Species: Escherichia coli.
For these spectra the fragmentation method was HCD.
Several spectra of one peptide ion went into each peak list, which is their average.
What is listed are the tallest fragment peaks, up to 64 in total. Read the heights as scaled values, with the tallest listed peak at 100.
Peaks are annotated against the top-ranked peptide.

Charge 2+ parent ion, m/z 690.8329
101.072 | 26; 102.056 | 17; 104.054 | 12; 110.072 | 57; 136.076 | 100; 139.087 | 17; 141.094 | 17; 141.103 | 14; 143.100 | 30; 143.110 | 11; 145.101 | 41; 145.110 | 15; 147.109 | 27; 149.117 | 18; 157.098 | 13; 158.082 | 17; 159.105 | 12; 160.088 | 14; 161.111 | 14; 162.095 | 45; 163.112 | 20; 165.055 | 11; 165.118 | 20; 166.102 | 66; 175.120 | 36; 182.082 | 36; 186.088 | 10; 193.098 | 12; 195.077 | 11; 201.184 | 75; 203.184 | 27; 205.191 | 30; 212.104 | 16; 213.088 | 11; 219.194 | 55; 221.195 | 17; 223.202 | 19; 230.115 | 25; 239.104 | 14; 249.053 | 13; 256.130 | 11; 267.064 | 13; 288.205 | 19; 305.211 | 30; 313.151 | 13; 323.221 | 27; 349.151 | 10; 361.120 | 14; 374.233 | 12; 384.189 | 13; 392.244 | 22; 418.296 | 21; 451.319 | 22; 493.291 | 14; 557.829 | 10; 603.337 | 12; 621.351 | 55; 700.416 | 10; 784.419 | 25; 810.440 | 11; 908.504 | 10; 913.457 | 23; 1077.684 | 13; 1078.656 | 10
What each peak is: Q immonium = 101.072, E immonium = 102.056, Y immonium = 136.076, y1 = 182.082, y2 = 239.104, tag ion = 305.211, y3-H2O = 349.151, b1 = 392.244, b2 = 493.291, b3-H2O = 603.337, b3 = 621.351, b4 = 784.419, b5 = 913.457
Candidates: {"[+304.2054]-STQYETQGY": "99%"}
Chemical formula: C53[13C]7H89N14[15N]O22
Monoisotopic mass: 1379.6512 Da
Explained intensity: 26%
Backbone bonds with an ion: 7 of 8
Residues the ladder does not order: T6-Q7